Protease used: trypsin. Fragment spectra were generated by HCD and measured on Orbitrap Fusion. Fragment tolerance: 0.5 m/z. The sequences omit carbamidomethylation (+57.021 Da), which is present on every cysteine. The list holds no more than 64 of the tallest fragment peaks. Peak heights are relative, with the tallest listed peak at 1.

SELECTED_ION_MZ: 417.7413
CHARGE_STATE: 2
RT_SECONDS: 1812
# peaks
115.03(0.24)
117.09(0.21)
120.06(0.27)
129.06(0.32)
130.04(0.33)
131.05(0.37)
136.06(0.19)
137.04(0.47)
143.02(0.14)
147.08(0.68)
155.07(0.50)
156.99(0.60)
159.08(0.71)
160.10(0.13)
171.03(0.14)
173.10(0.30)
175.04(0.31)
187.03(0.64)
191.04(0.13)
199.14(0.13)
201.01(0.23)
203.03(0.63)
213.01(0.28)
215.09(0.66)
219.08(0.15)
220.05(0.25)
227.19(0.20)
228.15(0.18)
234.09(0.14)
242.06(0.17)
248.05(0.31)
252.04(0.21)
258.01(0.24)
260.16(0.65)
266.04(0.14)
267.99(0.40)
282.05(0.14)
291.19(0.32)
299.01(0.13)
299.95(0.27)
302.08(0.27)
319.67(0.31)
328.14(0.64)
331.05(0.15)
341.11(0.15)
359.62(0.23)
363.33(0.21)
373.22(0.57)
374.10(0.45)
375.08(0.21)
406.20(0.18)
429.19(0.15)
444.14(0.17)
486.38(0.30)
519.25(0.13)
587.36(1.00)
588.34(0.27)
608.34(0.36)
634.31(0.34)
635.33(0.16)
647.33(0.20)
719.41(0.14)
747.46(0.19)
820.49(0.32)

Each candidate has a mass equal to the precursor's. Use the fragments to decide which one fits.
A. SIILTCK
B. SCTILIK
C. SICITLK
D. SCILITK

B fits best.

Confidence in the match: secure
Matched peaks: y5 (587.36); y1 (147.08); y2 (260.16); y3 (373.22); y1-18 (129.06); b2 (248.05); y4 (486.38); y5 isotope (588.34); a2 (220.05); y6 (747.46); y2-18 (242.06); b4-18 (444.14); b3-18 (331.05)